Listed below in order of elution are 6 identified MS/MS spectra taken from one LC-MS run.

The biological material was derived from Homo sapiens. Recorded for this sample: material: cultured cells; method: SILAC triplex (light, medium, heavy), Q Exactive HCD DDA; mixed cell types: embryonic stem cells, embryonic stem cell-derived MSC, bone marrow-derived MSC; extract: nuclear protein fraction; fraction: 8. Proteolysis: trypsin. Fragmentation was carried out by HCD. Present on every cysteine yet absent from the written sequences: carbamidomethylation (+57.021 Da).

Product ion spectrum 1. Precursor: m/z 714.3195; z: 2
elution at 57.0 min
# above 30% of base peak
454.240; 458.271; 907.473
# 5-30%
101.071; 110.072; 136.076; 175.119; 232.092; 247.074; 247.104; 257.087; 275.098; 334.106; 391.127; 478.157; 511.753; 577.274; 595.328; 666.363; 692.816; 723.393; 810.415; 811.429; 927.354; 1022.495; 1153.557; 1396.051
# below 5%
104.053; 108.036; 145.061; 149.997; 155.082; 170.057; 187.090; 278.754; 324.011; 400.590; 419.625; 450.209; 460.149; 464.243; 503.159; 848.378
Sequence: [+43.0058]-SGSMDPSGAHPSVR
How sure: 0.99
Error: -1.0 ppm
Bond coverage: 9 of 13
Species: Homo sapiens
Matched peaks:
y1 175.119
y4 458.271
y5 595.328
y6 666.363
y7 723.393
y8 810.415
y9 907.473
y9^2+ 454.240
y10 1022.495
y10^2+ 511.753
y11^2+ 577.274
b3 275.098
b2-H2O 170.057
b3-H2O 257.087
b5-H2O 503.159
a3 247.104
int(GS) 145.061
int(MD) 247.074
int(SMD) 334.106
int(GSMD) 391.127
int(PSGAH) 450.209
imm. M 104.053
imm. H 110.072

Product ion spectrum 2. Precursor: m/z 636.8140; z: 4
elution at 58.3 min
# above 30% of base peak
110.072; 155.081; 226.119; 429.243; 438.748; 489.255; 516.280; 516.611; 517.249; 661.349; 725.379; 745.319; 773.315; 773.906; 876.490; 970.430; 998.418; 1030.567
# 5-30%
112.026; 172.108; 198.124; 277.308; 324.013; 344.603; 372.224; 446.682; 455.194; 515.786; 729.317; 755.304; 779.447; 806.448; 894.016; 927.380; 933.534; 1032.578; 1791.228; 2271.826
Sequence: GDRGENGSPGAPGAPGHPGPPGPVGPAGK
How sure: 0.90
Error: +0.1 ppm
Bond coverage: 11 of 28
Species: Homo sapiens
Matched peaks:
y4 372.224
y5 429.243
y9 779.447
y10 876.490
y10^2+ 438.748
y11 933.534
y12 1030.567
y12^2+ 515.786
y15^2+ 661.349
y17^2+ 725.379
y18^2+ 773.906
y18^3+ 516.280
b8 773.315
b10 927.380
b11 998.418
b8-H2O 755.304
b10-H2O^2+ 455.194
a8 745.319
a11 970.430
int(PG) 155.081
int(PGA) 226.119
int(PGAPGH) 517.249
imm. H 110.072
y18^3+ isotope 516.611

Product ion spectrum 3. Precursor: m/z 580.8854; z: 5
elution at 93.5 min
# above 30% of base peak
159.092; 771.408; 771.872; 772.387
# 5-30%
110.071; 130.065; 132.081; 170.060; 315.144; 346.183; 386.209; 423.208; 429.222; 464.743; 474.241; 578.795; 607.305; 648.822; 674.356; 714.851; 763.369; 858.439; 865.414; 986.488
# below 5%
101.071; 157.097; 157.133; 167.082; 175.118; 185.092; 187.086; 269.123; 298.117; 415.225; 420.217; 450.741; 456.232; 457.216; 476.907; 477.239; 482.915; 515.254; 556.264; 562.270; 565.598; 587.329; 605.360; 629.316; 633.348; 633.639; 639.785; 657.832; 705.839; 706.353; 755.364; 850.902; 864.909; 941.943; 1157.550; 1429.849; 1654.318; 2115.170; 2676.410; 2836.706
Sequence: ERHPISHAIDGTNNWWQSPSIQNGR
How sure: 0.99
Error: +1.5 ppm
Bond coverage: 17 of 24
Species: Homo sapiens
Matched peaks:
y1 175.118
y3 346.183
y4 474.241
y5 587.329
y6 674.356
y7 771.408
y7^2+ 386.209
y8 858.439
b3 423.208
b5 633.348
b7^2+ 429.222
b8^2+ 464.743
b10^2+ 578.795
b11^2+ 607.305
b12^2+ 657.832
b13^2+ 714.851
b13^3+ 476.907
b14^2+ 771.872
b15^2+ 864.909
b20^2+ 1157.550
y4-NH3 457.216
b2-NH3 269.123
b7-H2O^2+ 420.217
b8-NH3^2+ 456.232
b12-H2O^2+ 648.822
b13-H2O^2+ 705.839
int(SP-CO) 157.097
int(SP-H2O) 167.082
int(SP) 185.092
int(WQ) 315.144
imm. Q 101.071
imm. H 110.071
imm. W 159.092
b13^3+ isotope 477.239

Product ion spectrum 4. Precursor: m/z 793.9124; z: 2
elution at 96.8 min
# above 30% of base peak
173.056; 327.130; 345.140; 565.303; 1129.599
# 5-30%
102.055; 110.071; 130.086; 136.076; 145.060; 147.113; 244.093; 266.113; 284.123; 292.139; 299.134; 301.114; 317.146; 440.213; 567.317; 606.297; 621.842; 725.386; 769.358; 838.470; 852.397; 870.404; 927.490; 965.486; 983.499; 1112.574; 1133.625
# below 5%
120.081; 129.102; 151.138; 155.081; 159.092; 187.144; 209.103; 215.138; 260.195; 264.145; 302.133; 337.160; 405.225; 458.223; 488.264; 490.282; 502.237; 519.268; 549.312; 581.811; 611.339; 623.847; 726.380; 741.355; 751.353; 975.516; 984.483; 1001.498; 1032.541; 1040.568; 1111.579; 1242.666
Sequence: [+43.0058]-EATIPGHLNSYTIK
How sure: 0.99
Error: +0.1 ppm
Bond coverage: 11 of 13
Species: Homo sapiens
Matched peaks:
y1 147.113
y2 260.195
y5 611.339
y6 725.386
y7 838.470
y8 975.516
y8^2+ 488.264
y9 1032.541
y10 1129.599
y10^2+ 565.303
y11 1242.666
y11^2+ 621.842
b1 173.056
b2 244.093
b3 345.140
b4 458.223
y1-H2O 129.102
y1-NH3 130.086
y10-H2O 1111.579
y10-NH3 1112.574
b3-H2O 327.130
b4-H2O 440.213
a1 145.060
a3 317.146
int(PG) 155.081
int(TI-CO) 187.144
int(TI) 215.138
int(PGH) 292.139
int(IPGH) 405.225
int(PGHLN) 519.268
int(PGHLNS) 606.297
imm. E 102.055
imm. H 110.071
imm. Y 136.076

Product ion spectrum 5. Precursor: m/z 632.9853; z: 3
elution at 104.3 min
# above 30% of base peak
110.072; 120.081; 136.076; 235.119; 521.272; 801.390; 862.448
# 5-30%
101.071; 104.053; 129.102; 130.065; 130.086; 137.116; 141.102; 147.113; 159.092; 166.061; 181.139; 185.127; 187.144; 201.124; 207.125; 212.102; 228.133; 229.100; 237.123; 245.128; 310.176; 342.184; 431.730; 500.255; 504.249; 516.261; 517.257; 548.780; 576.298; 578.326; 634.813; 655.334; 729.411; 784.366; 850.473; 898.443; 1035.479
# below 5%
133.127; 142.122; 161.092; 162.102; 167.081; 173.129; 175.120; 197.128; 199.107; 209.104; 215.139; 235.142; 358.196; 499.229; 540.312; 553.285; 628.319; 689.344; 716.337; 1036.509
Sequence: RMLDGLDPHPMLPNYK
How sure: 0.99
Error: -2.4 ppm
Bond coverage: 7 of 15
Species: Homo sapiens
Matched peaks:
y1 147.113
y2 310.176
y4 521.272
y7 862.448
y7^2+ 431.730
y8^2+ 500.255
y9^2+ 548.780
b4 516.261
b7 801.390
b8 898.443
y1-H2O 129.102
y1-NH3 130.086
y4-NH3 504.249
b4-NH3 499.229
b7-NH3 784.366
int(PH-CO) 207.125
int(PN) 212.102
int(PM) 229.100
int(PH) 235.119
int(PML) 342.184
int(PHPML) 576.298
imm. M 104.053
imm. H 110.072
imm. Y 136.076

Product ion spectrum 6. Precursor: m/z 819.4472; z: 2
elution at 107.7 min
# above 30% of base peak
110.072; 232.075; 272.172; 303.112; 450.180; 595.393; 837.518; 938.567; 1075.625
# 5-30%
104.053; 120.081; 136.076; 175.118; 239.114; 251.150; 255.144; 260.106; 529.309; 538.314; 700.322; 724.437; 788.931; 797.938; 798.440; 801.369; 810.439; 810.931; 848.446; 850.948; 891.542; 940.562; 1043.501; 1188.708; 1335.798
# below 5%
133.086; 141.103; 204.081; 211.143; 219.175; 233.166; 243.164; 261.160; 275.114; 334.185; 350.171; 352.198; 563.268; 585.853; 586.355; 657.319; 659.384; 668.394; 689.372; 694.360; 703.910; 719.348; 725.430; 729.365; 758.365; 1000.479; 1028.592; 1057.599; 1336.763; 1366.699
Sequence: [+43.0058]-GMAFLHTLEPLIPR
How sure: 0.99
Error: +2.4 ppm
Bond coverage: 10 of 13
Species: Homo sapiens
Matched peaks:
y1 175.118
y2 272.172
y5 595.393
y6 724.437
y7 837.518
y8 938.567
y9 1075.625
y9^2+ 538.314
y10 1188.708
y11^2+ 668.394
y12^2+ 703.910
b2 232.075
b3 303.112
b4 450.180
b5 563.268
b6 700.322
b7 801.369
b9 1043.501
y2-NH3 255.144
y9-H2O^2+ 529.309
y10-H2O^2+ 585.853
y11-H2O^2+ 659.384
a2 204.081
a3 275.114
p-H2O^2+ 810.439
p-NH3^2+ 810.931
int(PL) 211.143
int(FL-CO) 233.166
int(HT) 239.114
int(LH) 251.150
int(FL) 261.160
int(LHT-H2O) 334.185
int(LHT) 352.198
imm. M 104.053
imm. H 110.072
imm. F 120.081
y10-H2O^2+ isotope 586.355